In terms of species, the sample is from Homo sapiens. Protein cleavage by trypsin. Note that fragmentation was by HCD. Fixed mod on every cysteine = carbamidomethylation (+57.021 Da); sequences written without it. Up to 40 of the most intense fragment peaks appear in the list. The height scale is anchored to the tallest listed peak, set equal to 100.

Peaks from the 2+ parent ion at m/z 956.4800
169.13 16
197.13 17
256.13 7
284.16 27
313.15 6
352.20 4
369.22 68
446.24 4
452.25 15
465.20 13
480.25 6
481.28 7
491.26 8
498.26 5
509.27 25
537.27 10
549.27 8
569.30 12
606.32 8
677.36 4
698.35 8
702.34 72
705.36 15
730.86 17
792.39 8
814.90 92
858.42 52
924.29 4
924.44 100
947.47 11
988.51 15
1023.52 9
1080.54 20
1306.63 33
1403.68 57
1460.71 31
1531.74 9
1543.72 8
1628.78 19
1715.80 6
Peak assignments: y3+ +PPR = 369.22; y4+ +Q(+0.98) = 498.26; y5+ +A = 569.30; y6+ +E = 698.35; y8+ +PE = 924.44; y9+ +V = 1023.52; y10+ +G = 1080.54; y12+ +PE = 1306.63; y13+ +P = 1403.68; y13++ = 702.34; y14+ +G = 1460.71; y14++ = 730.86; y15+ +A = 1531.74; y16+ +P = 1628.78; y16++ = 814.90; y17++ +S = 858.42; b2+ +PV = 197.13; b3+ +S = 284.16; b5+ +PA = 452.25; b6+ +G = 509.27; b7+ +P = 606.32; b11+ = 988.51; b16+ = 1543.72; y3-NH3+ = 352.20; b6-H2O+ = 491.26; a2+ = 169.13; a6+ = 481.28; precursor-H2O++ = 947.47; internal-SPA = 256.13; internal-SPAG = 313.15; internal-PPEGV = 480.25; internal-PAGPPE = 549.27
Sequence: PVSPAGPPEGVPEEAQ(+0.98)PPR (prob. 99%)
Elemental formula: C84H130N22O29
Share of listed intensity explained: 93%
Protein: B-cell CLL/lymphoma 7 protein family member C (BCL7C, Q8WUZ0)
Location: 124-142
Organism: Homo sapiens
Order not fixed by the main ion series: P1-V2, P8-E9, P12-E13, P17-R19